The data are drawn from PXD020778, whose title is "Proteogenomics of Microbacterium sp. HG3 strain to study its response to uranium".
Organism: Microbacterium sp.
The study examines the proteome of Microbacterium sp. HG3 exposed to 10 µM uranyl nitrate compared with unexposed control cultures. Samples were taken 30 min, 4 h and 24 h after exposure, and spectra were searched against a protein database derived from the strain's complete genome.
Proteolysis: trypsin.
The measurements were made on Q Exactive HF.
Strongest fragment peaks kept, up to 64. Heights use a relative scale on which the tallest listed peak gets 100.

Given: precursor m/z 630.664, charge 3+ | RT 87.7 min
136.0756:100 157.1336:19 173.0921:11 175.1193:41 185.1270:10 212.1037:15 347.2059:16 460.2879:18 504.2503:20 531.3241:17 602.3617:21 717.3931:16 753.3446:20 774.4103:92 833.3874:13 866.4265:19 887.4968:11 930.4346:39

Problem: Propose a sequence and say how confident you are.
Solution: IAGPMLAEGYLGDAALTAR
Estimated probability: 99%

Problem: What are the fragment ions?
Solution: 136.08 (Y immonium) | 157.13 (a2) | 173.09 (internal TA) | 175.12 (y1) | 185.13 (b2) | 347.21 (y3) | 460.29 (y4) | 531.32 (y5) | 602.36 (y6) | 717.39 (y7) | 774.41 (y8) | 887.50 (y9)

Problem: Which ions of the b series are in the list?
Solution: b2.

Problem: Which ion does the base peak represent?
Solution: At m/z 136.0756: Y immonium, corresponding to the immonium ion of tyrosine.

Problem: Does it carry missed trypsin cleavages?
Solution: None were missed.

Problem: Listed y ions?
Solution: y1, y3, y4, y5, y6, y7, y8 and y9.